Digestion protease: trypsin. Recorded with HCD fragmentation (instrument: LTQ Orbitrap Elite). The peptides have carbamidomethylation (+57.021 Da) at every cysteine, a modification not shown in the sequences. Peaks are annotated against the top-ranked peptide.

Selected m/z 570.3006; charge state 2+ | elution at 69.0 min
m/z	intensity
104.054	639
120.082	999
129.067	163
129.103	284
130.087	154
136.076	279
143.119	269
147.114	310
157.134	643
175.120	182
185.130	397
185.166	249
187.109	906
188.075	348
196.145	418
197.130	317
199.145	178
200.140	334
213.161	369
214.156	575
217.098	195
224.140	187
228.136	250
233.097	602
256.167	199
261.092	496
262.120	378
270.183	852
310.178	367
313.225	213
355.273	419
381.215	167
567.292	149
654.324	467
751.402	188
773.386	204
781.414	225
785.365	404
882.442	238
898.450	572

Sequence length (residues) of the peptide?
Peptide length = 10 residues.

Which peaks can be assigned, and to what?
104.05 = imm(M) | 120.08 = imm(F) | 175.12 = y1 | 214.16 = a2 | 224.14 = b2-H2O | 567.29 = y5 | 654.32 = y6 | 785.37 = y7 | 898.45 = y8

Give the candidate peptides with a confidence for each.
- QILMSSGFTR [near certain, 99%]

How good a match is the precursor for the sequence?
From the calculated m/z, 570.2975, an error of +5.4 ppm follows.

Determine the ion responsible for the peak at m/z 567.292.
m/z 567.292 is due to y5, that is, the last 5 residues (SGFTR), charge 1+.

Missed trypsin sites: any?
Count: 0.